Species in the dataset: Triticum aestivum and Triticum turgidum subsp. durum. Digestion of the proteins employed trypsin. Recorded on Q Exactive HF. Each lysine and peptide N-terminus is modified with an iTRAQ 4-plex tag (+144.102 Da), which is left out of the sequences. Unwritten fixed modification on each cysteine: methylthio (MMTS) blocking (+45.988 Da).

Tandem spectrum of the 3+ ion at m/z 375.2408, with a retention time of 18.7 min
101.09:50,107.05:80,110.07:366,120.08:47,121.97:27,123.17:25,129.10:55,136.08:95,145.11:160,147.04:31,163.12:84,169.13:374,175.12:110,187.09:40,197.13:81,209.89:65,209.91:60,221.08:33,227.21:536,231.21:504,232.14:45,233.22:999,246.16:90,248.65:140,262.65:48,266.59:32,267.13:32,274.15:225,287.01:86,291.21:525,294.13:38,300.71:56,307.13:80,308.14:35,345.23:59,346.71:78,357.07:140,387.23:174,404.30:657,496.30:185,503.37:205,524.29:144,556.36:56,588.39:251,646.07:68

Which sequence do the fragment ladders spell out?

Charge 3+ and m/z 375.2408 put the neutral mass of the precursor at 1122.701 Da.

y-ion series, C-terminus onward, starting at 19.018 (water plus a proton):
y1 291.21: +272.19 = K(+144.10)
y2 404.30: +113.09 = L/I
y3 503.37: +99.07 = V
From the final y ion to the whole peptide (MH+): 620.34 = a stretch that the mass alone does not identify

Starting from a proton (1.007), the b series reads from the N-terminus:
b1 274.15: +273.14 = E with the terminal +144.10
b2 387.23: +113.08 = L/I
b3 524.29: +137.06 = H

b 524.29 plus y 503.37 differs from the neutral mass plus two protons by 97.06 = P

The matched peptide is ELHPVLK, calculated mass 1122.700 Da. Telling L from I takes more than these masses.

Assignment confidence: near certain, 99%
Assigned peaks:
| m/z | ion |
|---|---|
| 110.07 | imm H |
| 145.11 | whole tag |
| 246.16 | a(1) |
| 262.65 | b(3)++ |
| 274.15 | b(1) |
| 291.21 | y(1) |
| 300.71 | y(4)++ |
| 387.23 | b(2) |
| 404.30 | y(2) |
| 496.30 | a(3) |
| 503.37 | y(3) |
| 524.29 | b(3) |